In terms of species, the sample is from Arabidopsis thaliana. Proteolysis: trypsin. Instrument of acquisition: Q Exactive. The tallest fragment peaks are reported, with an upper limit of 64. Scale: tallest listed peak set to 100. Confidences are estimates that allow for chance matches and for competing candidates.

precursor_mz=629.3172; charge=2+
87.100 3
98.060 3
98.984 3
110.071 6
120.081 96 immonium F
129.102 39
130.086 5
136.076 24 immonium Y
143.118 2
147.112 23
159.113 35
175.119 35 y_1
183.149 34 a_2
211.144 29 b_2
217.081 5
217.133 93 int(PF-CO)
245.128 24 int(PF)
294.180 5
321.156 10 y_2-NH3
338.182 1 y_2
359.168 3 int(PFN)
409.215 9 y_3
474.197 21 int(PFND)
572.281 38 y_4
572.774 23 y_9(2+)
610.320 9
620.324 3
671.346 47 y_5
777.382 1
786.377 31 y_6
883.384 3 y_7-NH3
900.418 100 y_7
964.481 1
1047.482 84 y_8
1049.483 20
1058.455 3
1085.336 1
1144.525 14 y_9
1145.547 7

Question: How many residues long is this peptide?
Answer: A total of 10 residues.

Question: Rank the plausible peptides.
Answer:
1. LPFNDVYAYR, 0.99

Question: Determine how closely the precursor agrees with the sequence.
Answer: Calculated m/z: 629.3168; error: +0.7 ppm.

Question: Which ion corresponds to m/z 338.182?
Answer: Ion: y_2. m/z: 338.182. Corresponds to the last 2 residues (YR), charge 1+.

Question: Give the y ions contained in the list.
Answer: y1, y2, y3, y4, y5, y6, y7, y8 and y9.

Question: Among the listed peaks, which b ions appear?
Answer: b2.